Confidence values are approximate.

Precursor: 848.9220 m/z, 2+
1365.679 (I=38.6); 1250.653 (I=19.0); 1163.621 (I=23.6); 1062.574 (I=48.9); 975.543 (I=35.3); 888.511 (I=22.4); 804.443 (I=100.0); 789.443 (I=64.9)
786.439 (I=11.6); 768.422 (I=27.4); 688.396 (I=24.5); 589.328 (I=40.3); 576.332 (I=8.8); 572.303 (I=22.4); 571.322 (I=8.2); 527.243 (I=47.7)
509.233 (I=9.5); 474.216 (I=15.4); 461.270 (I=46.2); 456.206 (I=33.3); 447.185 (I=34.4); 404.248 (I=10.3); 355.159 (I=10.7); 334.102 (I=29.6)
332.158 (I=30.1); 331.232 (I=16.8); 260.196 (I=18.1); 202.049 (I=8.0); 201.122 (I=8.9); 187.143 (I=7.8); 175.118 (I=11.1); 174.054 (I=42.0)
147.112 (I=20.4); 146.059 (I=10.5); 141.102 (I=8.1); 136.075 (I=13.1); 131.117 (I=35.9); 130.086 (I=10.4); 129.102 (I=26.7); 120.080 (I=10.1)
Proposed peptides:
* IW[Dioxidation]DSTSSVTVQGGSLK (confidence 90%)
Mods: dioxidation on W2; Chemical formula: C72H117N19O28; Monoisotopic mass: 1695.8315 Da; Precursor mass error: -1.2 ppm; Backbone bonds with an ion: 13 of 15; Protein: Uncharacterized protein (PTTT1_LOCUS37588, A0A8J9X4X0); Position in protein: 32-47; Protein's organism: Phaeodactylum tricornutum; Residues whose order the peaks leave open: I1-W2, G13-S14
Interpreted peaks:
147.112 y1
260.196 y2
404.248 y4
461.270 y5
589.328 y6
688.396 y7
789.443 y8
888.511 y9
975.543 y10
1062.574 y11
1163.621 y12
1250.653 y13
1365.679 y14
332.158 b2
447.185 b3
129.102 y1-H2O
130.086 y1-NH3
571.322 y6-H2O
572.303 y6-NH3
201.122 int(VT)
334.102 int(W[Dioxidation]D)

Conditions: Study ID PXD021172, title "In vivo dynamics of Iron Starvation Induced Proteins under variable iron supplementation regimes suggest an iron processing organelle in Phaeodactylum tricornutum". Material from Phaeodactylum tricornutum was analysed. Sample conditions: material: cells. The proteins were cleaved with trypsin. Recorded on Q Exactive Plus.